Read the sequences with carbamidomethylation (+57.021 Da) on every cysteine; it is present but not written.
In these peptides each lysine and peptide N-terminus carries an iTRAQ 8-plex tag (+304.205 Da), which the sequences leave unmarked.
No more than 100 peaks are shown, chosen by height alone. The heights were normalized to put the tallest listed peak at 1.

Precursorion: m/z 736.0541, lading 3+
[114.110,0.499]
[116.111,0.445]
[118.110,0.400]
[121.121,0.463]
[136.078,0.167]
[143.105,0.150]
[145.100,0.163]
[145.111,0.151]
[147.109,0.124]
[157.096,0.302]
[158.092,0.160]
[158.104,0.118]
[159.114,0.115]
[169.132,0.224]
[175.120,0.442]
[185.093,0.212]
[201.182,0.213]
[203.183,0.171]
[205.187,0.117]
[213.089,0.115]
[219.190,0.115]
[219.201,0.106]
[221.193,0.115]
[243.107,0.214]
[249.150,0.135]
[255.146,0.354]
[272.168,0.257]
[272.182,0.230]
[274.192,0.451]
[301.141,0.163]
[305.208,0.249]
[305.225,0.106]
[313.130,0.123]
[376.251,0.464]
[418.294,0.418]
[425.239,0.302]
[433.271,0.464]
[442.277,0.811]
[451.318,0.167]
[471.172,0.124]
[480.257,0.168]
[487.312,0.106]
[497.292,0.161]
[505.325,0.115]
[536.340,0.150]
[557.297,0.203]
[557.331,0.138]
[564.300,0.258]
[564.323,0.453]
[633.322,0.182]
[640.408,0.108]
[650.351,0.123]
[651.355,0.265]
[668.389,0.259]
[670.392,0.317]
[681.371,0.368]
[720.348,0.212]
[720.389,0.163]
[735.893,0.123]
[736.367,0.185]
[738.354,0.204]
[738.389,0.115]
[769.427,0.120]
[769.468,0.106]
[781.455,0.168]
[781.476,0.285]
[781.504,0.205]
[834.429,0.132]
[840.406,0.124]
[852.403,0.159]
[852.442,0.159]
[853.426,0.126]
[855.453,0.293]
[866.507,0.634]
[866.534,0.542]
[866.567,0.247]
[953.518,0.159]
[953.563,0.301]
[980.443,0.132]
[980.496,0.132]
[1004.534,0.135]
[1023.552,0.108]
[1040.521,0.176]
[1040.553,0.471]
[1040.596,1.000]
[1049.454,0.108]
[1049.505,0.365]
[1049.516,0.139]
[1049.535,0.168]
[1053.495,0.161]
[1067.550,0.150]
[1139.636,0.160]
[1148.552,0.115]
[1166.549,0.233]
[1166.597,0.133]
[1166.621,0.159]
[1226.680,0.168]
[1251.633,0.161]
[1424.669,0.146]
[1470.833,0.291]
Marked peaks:
y1 +R	175.120
y2 +P	272.168
y4 +AV	442.277
y5 +D	557.297
y6 +L	670.392
y7 +V	769.468
y8 +P	866.507
y9 +S	953.563
y10 +S	1040.553
y11 +V	1139.636
y12 +S	1226.680
b1 +A	376.251
b2 +G	433.271
b3 +M	564.323
b4 +S	651.355
b5 +S	738.389
b6 +N	852.403
b7 +Q	980.496
b9 +SV	1166.597
y1-NH3	158.092
y2-NH3	255.146
y8-NH3²⁺	425.239
y10-NH3	1023.552
b4-H2O	633.322
b8-H2O	1049.505
b9-H2O	1148.552
tag reporter	114.110
tag reporter	116.111
tag reporter	118.110
tag reporter	121.121
Ranked matches: {"AGMSSNQSVSSPVLDAVPR": 0.99}
PTMs: only the fixed ones
Monoisotopic mass: 2205.1366 Da
Error: +1.7 ppm
Share of listed intensity explained: 41%
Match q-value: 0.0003
Protein: Spt5 C-terminal domain-containing protein (SRRM2, A0ABI7WIZ0)
Position in protein: 1397-1415
Organism: Felis catus
Neutral mass: 2205.140 Da

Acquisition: The origin of the sample is Felis catus. Sample details: time: 7 days post-infection. Proteins were digested with trypsin. MS used: TripleTOF 5600.